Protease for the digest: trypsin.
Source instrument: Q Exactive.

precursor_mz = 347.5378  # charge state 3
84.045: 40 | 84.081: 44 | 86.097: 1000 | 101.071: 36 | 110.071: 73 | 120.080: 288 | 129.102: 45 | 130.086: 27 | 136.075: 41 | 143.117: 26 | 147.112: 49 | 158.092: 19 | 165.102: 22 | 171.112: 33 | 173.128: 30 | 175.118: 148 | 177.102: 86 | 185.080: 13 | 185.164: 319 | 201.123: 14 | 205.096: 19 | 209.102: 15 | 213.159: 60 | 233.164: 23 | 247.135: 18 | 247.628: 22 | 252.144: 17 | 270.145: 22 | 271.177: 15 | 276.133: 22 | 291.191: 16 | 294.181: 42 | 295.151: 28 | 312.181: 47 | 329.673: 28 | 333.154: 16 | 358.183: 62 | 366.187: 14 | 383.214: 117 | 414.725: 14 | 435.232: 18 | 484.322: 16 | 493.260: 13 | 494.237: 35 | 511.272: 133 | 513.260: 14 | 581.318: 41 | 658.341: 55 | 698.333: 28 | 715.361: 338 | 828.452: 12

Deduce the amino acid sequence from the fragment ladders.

Precursor: m/z 347.5378; charge: 3+; neutral mass: 1039.592 Da.

Series: y; read from: C-terminus; start: water plus a proton (19.018):
y1 175.118: +156.100 = R
y2 312.181: +137.063 = H
y3 383.214: +71.033 = A
y4 511.272: +128.058 = Q
y5 658.341: +147.069 = F
y6 715.361: +57.020 = G
y7 828.452: +113.091 = L/I
The last y ion falls 212.15 short of MH+, which corresponds to a gap that may be L/I + V (this step gives no order)

So far the sequence reads [gap 212.15]LGFQAHR, with masses in place of the unread parts. L stands for leucine or isoleucine, which have the same mass.

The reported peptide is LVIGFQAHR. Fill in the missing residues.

212.15 Da is LV, whose residues add up to 212.152.
The peptide's calculated mass is 1039.593 Da.

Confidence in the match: confident
What each peak is:
- 175.118: y1
- 312.181: y2
- 383.214: y3
- 511.272: y4
- 658.341: y5
- 329.673: y5++
- 715.361: y6
- 358.183: y6++
- 828.452: y7
- 414.725: y7++
- 213.159: b2
- 158.092: y1-NH3
- 295.151: y2-NH3
- 366.187: y3-NH3
- 493.260: y4-H2O
- 247.628: y4-NH3++
- 698.333: y6-NH3
- 185.164: a2
- 143.117: int(IG-CO)
- 171.112: int(IG)
- 177.102: int(GF-CO)
- 205.096: int(GF)
- 209.102: int(AH)
- 276.133: int(FQ)
- 333.154: int(GFQ)
- 84.045: imm(Q-NH3)
- 86.097: imm(L/I)
- 101.071: imm(Q)
- 110.071: imm(H)
- 120.080: imm(F)